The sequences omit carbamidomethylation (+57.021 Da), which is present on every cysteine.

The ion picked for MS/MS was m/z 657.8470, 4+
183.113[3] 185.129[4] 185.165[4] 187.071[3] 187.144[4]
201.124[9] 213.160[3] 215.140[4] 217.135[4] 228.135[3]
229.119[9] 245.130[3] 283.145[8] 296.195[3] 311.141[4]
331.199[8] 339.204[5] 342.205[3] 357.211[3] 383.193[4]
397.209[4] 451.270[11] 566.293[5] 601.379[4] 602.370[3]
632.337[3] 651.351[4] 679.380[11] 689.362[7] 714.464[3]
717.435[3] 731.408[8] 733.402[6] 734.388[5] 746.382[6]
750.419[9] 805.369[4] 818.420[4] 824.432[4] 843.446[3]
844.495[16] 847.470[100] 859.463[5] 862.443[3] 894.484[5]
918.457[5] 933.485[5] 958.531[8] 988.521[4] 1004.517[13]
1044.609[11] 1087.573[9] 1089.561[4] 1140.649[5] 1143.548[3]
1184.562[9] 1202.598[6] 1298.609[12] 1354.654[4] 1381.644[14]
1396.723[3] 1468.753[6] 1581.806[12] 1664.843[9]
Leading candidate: LGLPFAFAHHFSAANTVPALDLYR, highly likely, 90%
Molecular formula: C125H182N32O31
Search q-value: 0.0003
Source protein: Limonene 1,2-monooxygenase (limB1, A0ABY3Z5Q6)
Residues: 229-252
Organism: Streptomyces rimosus
Observed mass: 2627.359 Da
Order not shown by the fragments: L1-A13, T16-V17, L22-R24
Matched peaks:
451.270 y3
566.293 y4
679.380 y5
750.419 y6
847.470 y7
1396.723 b13
734.388 b14^2+
1581.806 b15
1089.561 b21^2+
1664.843 b16-H2O
342.205 LDL internal
397.209 PALD internal

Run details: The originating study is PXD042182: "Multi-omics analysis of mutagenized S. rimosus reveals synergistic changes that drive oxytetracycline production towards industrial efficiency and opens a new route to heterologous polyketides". The origin of the sample is Streptomyces rimosus subsp. rimosus. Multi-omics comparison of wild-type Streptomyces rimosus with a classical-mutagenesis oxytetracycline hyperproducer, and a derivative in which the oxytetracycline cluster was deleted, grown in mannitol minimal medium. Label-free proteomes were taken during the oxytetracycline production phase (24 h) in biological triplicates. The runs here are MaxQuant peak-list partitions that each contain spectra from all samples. Proteins were digested with trypsin. The experiment used Q Exactive HF as its mass spectrometer. Processing: isotope clusters collapsed and converted to charge 1; other peaks left as measured.